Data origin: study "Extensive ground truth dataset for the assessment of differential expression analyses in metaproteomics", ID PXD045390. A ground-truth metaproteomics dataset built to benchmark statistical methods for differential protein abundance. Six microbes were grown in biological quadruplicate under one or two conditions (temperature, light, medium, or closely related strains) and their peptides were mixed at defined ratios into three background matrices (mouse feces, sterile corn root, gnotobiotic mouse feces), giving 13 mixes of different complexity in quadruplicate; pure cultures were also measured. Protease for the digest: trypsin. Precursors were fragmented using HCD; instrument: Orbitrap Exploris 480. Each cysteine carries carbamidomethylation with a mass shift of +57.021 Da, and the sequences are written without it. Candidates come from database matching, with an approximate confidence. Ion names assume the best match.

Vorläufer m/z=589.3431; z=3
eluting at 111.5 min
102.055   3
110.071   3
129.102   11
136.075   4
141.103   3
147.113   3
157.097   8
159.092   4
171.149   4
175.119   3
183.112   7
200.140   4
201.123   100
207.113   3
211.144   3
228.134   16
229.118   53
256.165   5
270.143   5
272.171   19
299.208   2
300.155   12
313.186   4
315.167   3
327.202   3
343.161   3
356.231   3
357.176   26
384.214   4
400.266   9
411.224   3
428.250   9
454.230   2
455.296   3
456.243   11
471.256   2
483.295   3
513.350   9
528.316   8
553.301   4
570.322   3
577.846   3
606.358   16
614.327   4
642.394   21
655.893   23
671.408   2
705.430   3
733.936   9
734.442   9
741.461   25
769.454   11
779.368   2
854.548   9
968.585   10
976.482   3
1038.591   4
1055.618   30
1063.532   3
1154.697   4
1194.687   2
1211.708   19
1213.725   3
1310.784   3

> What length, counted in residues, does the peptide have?
The peptide is 17 residues long.

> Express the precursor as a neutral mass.
The value is 1765.007 Da, the product of (m/z − 1.00728) and 3.

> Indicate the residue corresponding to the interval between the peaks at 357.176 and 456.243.
Taking the difference yields 99.067, in agreement with valine (V), residue mass 99.068.

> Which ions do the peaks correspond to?
y1 175.119, y2 272.171, y3 400.266, y4 513.350, y5 642.394, y6 741.461, y7 854.548, y8 968.585, y9 1055.618, y9 2+ 528.316, y10 1154.697, y10 2+ 577.846, y11 1211.708, y11 2+ 606.358, y12 1310.784, y12 2+ 655.893, y13 2+ 705.430, y14 2+ 733.936, y15 2+ 769.454, b2 229.118, b3 300.155, b4 357.176, b5 456.243, y5-NH3 2+ 313.186, y9-NH3 1038.591, y11-NH3 1194.687, a2 201.123, a5 428.250, int(GV-CO) 129.102, int(GV) 157.097, int(NL-CO) 200.140, int(NL) 228.134, int(GVV) 256.165, int(SNL) 315.167, int(NLV) 327.202, E immonium 102.055, y14 2+ iso1 734.442

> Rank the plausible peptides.
DLAGVVGVSNLVELKPR (very strong)